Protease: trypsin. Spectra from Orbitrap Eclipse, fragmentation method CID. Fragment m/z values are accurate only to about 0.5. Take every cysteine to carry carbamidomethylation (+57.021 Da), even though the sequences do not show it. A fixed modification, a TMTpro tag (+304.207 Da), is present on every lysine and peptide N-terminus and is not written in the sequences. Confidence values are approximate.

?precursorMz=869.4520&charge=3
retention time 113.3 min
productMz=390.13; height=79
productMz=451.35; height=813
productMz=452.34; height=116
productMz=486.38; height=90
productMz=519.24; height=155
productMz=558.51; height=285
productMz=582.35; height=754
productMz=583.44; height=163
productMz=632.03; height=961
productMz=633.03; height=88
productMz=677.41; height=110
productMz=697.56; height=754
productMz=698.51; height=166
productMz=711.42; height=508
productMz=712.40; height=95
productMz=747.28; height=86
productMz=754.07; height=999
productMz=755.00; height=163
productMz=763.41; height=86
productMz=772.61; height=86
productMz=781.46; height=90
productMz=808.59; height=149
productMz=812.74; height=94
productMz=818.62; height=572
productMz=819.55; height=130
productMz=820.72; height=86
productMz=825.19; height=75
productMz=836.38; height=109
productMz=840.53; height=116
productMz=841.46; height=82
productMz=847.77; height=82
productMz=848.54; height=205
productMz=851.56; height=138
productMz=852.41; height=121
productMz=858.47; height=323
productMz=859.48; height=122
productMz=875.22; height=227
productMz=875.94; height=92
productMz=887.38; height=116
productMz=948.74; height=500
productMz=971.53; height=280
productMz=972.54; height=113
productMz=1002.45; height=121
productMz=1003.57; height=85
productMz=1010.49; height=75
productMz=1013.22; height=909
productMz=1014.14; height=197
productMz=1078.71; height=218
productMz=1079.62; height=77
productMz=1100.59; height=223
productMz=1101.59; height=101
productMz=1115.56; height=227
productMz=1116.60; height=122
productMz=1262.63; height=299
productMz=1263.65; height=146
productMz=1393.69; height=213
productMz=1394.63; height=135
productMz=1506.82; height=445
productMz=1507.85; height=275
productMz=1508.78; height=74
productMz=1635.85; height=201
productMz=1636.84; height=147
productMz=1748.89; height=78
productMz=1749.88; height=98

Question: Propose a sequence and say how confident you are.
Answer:
#1 QDEPIDLFMIEIM(ox)EMK | 0.99

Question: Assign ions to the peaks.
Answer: 451.35 y1 | 452.34 y1 iso1 | 486.38 y5^2+ | 582.35 y2 | 583.44 y2 iso1 | 632.03 b8^2+ | 677.41 b3 | 697.56 b9^2+ | 711.42 y3 | 712.40 y3 iso1 | 754.07 b10^2+ | 818.62 b11^2+ | 840.53 y4-H2O | 851.56 y11-H2O^2+ | 858.47 y4 | 859.48 y4 iso1 | 875.22 b12^2+ | 887.38 b5 | 948.74 b13^2+ | 971.53 y5 | 972.54 y5 iso1 | 1002.45 b6 | 1003.57 b6 iso1 | 1013.22 b14^2+ | 1078.71 b15^2+ or y15-H2O^2+ | 1100.59 y6 | 1101.59 y6 iso1 | 1115.56 b7 | 1116.60 b7 iso1 | 1262.63 b8 | 1263.65 b8 iso1 | 1393.69 b9 | 1394.63 b9 iso1 | 1506.82 b10 | 1507.85 b10 iso1 | 1635.85 b11 | 1636.84 b11 iso1 | 1748.89 b12 | 1749.88 b12 iso1

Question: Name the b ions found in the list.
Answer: b3, b5, b6, b7, b8, b9, b10, b11, b12, b13 and b14.

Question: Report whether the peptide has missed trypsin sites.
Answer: Count: 0.

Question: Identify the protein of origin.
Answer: T-complex protein 1 subunit zeta (CCT6A, P40227), residues 182 to 197.